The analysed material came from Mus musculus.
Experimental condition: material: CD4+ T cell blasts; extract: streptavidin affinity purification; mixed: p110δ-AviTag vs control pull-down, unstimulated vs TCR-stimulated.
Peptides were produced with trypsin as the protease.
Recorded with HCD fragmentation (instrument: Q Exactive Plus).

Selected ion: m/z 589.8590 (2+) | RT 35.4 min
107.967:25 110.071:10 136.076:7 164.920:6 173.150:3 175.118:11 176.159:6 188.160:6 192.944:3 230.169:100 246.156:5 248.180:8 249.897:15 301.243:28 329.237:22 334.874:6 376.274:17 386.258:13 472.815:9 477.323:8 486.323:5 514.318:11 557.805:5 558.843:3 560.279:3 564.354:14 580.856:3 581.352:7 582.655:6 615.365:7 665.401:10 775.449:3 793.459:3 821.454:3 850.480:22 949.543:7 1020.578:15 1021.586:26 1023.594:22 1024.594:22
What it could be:
1. (tmt)-VGQTSTK(tmt) (prob. 99%)
Mods: a TMT 6/10/11-plex tag on the N-terminus and a TMT 6/10/11-plex tag on K7 | Molecular formula: C45[13C]8H93N11[15N]2O16 | Calculated monoisotopic mass: 1177.7072 Da | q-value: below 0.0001 | Protein: Protein kinase C eta type (Prkch, P23298) | Protein positions: 54-60 | Protein's organism: Mus musculus | Precursor neutral mass: 1177.703 Da | Order taken from the database: none
Ion assignments:
230.169	whole tag
301.243	a1
850.480	y6
329.237	b1
376.274	y1
564.354	y3
386.258	b2
514.318	b3
665.401	y4
477.323	y2
615.365	b4
581.352	parent-NH3++
486.323	a3
793.459	y5
580.856	parent-H2O++
775.449	y5-H2O